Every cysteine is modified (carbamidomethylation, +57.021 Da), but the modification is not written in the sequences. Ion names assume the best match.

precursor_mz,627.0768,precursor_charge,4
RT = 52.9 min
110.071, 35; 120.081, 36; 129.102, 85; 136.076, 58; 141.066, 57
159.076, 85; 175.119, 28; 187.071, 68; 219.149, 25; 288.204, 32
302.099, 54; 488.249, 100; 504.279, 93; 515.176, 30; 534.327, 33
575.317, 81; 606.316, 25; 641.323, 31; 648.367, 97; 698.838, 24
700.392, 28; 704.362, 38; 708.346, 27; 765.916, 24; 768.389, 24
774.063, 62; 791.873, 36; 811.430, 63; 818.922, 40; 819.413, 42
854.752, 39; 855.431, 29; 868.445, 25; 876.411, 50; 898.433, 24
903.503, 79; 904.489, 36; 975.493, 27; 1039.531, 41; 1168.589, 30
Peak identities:
- 175.12: y1
- 288.20: y2
- 302.10: int GDE
- 488.25: y9(2+)
- 504.28: y4
- 575.32: y5
- 700.39: b13(2+)
- 704.36: y6
- 765.92: b14(2+)
- 876.41: y8
- 975.49: y9
ID: STTKVGNIEIKDLMVGDEASELR (good)
Mass error: -0.4 ppm
Matched intensity: 30%
Source protein: Actin-related protein 2 (ACTR2, P61160)
Taxon: Homo sapiens
Order not fixed by the main ion series: S1-L13, G16-D17, S20-E21

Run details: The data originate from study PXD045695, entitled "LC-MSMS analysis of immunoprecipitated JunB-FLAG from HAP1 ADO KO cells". Organism(s): Homo sapiens. Experimental condition: strain: HAP1; material: cells; genotype: ADO knockout, transfected with JUNB-FLAG plasmid; health: chronic myelogenous leukemia derived cell line; treatment: non-targeting control siRNA; dose: 25 nM siRNA; medium: IMDM; extract: JUNB-FLAG immunoprecipitation (Flag-Trap), Arg-C digest. MS/MS on Orbitrap Eclipse, fragmentation by HCD.